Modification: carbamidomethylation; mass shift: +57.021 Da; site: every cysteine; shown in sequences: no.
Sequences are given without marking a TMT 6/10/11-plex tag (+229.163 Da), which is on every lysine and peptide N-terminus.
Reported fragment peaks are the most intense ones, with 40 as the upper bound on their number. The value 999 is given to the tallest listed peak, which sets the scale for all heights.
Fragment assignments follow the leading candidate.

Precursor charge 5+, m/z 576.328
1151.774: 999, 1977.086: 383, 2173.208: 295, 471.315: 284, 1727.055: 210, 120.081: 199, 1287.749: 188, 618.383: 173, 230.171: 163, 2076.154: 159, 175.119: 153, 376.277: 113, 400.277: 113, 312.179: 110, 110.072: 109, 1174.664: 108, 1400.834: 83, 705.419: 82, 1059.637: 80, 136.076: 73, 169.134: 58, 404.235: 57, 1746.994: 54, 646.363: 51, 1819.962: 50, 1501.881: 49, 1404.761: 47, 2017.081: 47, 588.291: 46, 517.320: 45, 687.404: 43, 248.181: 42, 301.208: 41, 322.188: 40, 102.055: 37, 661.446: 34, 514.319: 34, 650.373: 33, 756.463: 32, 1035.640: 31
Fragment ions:
- 175.119: y1 +R
- 312.179: y2 +H
- 588.291: y4 +FE
- 1746.994: y10
- 1977.086: y12 +TE
- 2076.154: y13 +V
- 2173.208: y14 +P
- 301.208: b1 +A
- 400.277: b2 +V
- 471.315: b3 +A
- 618.383: b4 +F
- 705.419: b5 +S
- 687.404: b5-H2O
- 102.055: Imm-E
- 110.072: Imm-H
- 120.081: Imm-F
- 230.171: intact tag
Peptide: AVAFSPVTELKKDTDFEHR
Match confidence: 99%
Alternative assignments: none found
Mods: only the fixed ones; Elemental formula: C122[13C]12H212N29[15N]3O37; Calculated mass: 2876.6005 Da; Explained intensity: 49%; Bonds covered: 11 of 18; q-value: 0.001; Organism: Homo sapiens; Order taken from the database: T8-E9, L10-D15, F16-E17

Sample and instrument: organism=Homo sapiens. Conditions of this sample: material: esophageal biopsy; multiplexed: Barrett's esophagus, paired adjacent normal and non-Barrett's control biopsies. Proteolysis was carried out with trypsin. The data come from Q Exactive HF-X. Multiply charged fragments may be listed at their singly charged m/z, since the data were charge-deconvoluted.